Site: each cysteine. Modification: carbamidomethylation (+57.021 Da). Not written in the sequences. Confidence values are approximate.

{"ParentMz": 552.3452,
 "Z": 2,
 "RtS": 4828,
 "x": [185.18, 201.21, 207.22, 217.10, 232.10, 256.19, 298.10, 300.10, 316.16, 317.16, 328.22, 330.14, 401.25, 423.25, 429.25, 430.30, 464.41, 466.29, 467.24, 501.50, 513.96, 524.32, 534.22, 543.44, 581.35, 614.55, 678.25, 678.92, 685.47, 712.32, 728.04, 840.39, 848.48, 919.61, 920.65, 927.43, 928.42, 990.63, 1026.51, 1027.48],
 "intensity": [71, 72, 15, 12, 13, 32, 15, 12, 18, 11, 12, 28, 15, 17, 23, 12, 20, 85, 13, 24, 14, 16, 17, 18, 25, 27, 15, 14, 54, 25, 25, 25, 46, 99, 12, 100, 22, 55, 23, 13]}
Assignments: y4 = 430.30, y5 +A = 501.50, y6 +L = 614.55, y7 +A = 685.47, y8 +Y = 848.48, y9 +A = 919.61, y10 +A = 990.63, b2 +IA = 185.18, b3 +A = 256.19, b4-H2O = 401.25, precursor-H2O++ = 543.44, y9 M+1 = 920.65
Top hit: IAAYALALLGK (0.99)
Calculated monoisotopic mass: 1102.6750 Da
Error: +0.7 ppm
Bond coverage: 7 of 10
Source protein: Complement C3 (C3, Q2UVX4)
Location: 1190-1200
Organism: Bos taurus
Measured neutral mass: 1102.676 Da
Residues whose order the peaks leave open: L8-K11

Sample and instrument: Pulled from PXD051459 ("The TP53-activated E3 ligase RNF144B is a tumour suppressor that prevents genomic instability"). The sample was prepared from Mus musculus. The sample: material: oncogene-expressing (E1A, HRas G12V) mouse embryonic fibroblasts; genotype: control shRNA (Renilla); medium: DMEM with 10% FBS. Peptides were generated by digestion with trypsin. Instrument and fragmentation method: Orbitrap Eclipse, HCD. Fragment tolerance: 0.5 m/z.